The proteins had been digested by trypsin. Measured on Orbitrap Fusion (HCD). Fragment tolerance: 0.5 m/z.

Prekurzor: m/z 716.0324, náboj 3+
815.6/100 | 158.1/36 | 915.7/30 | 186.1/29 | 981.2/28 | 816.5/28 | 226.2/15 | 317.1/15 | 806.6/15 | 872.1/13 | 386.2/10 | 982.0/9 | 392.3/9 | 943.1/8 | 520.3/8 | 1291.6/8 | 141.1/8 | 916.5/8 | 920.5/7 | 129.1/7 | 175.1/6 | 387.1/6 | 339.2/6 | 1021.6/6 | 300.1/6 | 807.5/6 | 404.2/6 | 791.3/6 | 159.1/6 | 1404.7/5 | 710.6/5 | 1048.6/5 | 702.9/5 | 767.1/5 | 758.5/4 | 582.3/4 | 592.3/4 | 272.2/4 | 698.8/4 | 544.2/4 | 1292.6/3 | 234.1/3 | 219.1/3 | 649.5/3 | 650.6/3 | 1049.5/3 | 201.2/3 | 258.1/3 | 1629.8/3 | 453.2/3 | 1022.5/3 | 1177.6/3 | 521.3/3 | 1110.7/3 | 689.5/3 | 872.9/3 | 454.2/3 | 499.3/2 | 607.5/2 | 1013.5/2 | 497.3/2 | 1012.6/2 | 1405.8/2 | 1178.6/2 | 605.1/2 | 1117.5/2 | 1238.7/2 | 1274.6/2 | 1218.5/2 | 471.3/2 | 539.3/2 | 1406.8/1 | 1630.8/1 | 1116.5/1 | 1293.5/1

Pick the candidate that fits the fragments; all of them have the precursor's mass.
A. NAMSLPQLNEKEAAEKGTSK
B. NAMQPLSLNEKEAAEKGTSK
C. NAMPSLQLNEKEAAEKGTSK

A
The b and y ion matches total 20 for A, 15 for B and 16 for C.

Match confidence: very high
Labelled peaks:
234.1  y2+
392.3  y4+
520.3  y5+
649.5  y6+
791.3  y8+
920.5  y9+
1048.6  y10+
1177.6  y11+
1291.6  y12+
1404.7  y13+
702.9  y13++
767.1  y14++
1629.8  y15+
815.6  y15++
872.1  y16++
915.7  y17++
981.2  y18++
186.1  b2+
317.1  b3+
404.2  b4+
129.1  y1-H2O+
806.6  y15-H2O++
300.1  b3-NH3+
386.2  b4-H2O+
499.3  b5-H2O+
158.1  a2+
521.3  y5+ 13C
1049.5  y10+ 13C
1178.6  y11+ 13C
1292.6  y12+ 13C
1405.8  y13+ 13C
1630.8  y15+ 13C